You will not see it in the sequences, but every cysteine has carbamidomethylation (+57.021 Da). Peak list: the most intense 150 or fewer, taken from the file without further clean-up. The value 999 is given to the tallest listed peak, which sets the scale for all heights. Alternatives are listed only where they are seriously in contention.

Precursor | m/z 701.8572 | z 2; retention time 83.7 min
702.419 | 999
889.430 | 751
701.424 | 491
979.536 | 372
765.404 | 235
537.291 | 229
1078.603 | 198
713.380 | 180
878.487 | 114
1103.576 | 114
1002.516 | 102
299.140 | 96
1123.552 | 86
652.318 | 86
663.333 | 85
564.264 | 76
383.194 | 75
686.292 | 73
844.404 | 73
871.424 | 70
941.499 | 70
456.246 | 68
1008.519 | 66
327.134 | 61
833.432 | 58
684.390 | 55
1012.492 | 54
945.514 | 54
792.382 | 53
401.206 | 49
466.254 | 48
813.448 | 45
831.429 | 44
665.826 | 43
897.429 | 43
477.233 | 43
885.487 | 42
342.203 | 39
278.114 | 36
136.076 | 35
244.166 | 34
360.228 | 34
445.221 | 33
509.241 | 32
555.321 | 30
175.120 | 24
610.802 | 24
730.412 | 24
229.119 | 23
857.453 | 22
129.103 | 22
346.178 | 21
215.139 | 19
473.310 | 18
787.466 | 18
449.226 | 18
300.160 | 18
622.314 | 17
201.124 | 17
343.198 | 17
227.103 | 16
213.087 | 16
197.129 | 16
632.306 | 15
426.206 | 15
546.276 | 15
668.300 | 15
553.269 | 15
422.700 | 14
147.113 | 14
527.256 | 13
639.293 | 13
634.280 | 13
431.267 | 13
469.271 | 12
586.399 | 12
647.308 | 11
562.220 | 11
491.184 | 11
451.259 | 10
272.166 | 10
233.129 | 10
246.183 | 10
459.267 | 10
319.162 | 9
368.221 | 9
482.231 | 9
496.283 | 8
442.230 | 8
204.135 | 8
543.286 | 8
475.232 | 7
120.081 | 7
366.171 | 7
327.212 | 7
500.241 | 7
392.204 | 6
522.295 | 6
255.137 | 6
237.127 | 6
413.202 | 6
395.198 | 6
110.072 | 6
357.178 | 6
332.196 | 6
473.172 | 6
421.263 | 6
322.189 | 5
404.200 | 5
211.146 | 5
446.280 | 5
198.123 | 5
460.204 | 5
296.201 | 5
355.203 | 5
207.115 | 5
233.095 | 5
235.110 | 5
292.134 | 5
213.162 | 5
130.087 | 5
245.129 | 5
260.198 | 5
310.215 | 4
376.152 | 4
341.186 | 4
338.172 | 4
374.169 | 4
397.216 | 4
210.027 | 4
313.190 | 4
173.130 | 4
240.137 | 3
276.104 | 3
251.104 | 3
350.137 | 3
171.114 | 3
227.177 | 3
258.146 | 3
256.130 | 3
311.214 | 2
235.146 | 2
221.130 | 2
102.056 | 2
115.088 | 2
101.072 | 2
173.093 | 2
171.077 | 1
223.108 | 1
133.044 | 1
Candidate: GEITLPEVSSADGK, very strong, 99%
PTMs: none
Elemental formula: C59H99N15O24
Precursor mass error: +0.8 ppm
Cleavages seen: 10 of 13
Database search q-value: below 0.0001
Neutral mass: 1401.700 Da
Peak annotations:
y9 889.43
y11 1103.58
y10 1002.52
y7 663.33
y6 564.26
b4-H2O 383.19
y9-H2O 871.42
y8 792.38
b4 401.21
y5 477.23
y9^2+ 445.22
y1-H2O 129.10
b3 300.16
y1 147.11
a3 272.17
y3 319.16
b5-H2O 496.28
y2 204.14
y11-H2O^2+ 543.29
internal PEVSS 500.24
internal PEVS 413.20
y5-NH3 460.20
y1-NH3 130.09
imm E 102.06

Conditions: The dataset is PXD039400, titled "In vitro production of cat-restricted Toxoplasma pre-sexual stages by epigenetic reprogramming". The study covers Homo sapiens and Toxoplasma gondii RH. The sample: strain: RH AP2XII-1 mAID / AP2XI-2 mAID; material: infected human foreskin fibroblast cells; genotype: AP2XII-1 and AP2XI-2 conditional double knockdown (auxin-inducible degron); treatment: indole-3-acetic acid (AP2 depletion); time: 48 h; medium: DMEM with 10% fetal bovine serum. Protein cleavage by trypsin. Instrument | Q Exactive HF.